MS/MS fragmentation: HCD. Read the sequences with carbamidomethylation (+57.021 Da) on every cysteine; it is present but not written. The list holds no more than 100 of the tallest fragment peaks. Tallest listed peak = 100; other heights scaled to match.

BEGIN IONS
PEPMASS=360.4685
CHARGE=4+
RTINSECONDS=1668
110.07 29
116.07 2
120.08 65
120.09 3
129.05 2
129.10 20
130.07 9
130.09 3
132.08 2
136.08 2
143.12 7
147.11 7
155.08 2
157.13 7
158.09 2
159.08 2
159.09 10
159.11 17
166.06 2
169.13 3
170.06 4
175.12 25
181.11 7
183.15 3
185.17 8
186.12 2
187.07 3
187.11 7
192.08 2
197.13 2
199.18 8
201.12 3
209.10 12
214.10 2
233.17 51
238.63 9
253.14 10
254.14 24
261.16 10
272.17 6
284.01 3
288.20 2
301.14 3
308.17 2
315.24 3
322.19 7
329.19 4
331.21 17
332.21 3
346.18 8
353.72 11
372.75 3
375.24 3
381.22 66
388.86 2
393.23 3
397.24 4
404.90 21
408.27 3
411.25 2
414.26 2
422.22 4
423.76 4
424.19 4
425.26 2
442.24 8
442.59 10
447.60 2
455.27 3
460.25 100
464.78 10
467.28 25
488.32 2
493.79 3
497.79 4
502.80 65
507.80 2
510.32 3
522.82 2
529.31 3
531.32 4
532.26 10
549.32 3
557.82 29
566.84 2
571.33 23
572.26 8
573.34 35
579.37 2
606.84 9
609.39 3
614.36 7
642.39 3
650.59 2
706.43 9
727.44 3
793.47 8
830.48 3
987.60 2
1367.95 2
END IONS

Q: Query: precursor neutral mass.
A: Result 1437.845 Da; calc: (m/z − 1.00728) × 4.

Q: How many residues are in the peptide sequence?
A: Residues: 13.

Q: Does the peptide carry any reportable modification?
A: The answer is no.

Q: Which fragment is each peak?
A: 110.07 [Imm-H] | 158.09 [y1-NH3] | 175.12 [y1] | 199.18 [a2] | 288.20 [y2] | 322.19 [int. LAH] | 375.24 [y3] | 381.22 [y10³⁺] | 393.23 [int. LAHA] | 404.90 [y11³⁺] | 423.76 [y7²⁺] | 442.59 [y12³⁺] | 467.28 [y8²⁺] | 488.32 [y4] | 493.79 [y9-H2O²⁺] | 502.80 [y9²⁺] | 571.33 [y10²⁺] | 606.84 [y11²⁺]

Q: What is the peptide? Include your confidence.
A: ILAHASTTRISLR
Est. probability: 0.99

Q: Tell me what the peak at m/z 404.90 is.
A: Peak m/z 404.90 -> y11³⁺: the last 11 residues (AHASTTRISLR), charge 3+.